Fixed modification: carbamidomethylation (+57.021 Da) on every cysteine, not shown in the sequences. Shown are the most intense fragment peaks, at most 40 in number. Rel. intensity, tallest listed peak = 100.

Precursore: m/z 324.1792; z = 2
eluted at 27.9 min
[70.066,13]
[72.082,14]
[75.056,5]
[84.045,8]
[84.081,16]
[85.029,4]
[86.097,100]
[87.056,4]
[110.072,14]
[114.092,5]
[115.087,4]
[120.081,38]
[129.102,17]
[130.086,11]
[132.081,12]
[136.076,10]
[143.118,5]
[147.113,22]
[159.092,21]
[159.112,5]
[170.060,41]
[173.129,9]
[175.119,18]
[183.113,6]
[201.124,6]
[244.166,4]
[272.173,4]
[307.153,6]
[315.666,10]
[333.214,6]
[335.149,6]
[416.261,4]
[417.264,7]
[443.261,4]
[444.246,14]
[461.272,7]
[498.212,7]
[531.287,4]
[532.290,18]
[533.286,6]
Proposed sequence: AAFGPGK [60%]
Measured neutral mass: 646.344 Da
Assigned peaks: 147.113 = y1+ | 129.102 = y1-H2O+ | 130.086 = y1-NH3+ | 115.087 = a2+ | 315.666 = p-NH3++ | 70.066 = immonium P | 84.081 = immonium K-NH3 | 120.081 = immonium F

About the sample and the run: Species sampled: Mus musculus. Peptides were produced with trypsin as the protease. For these measurements the instrument was Q Exactive and fragmentation was done by HCD.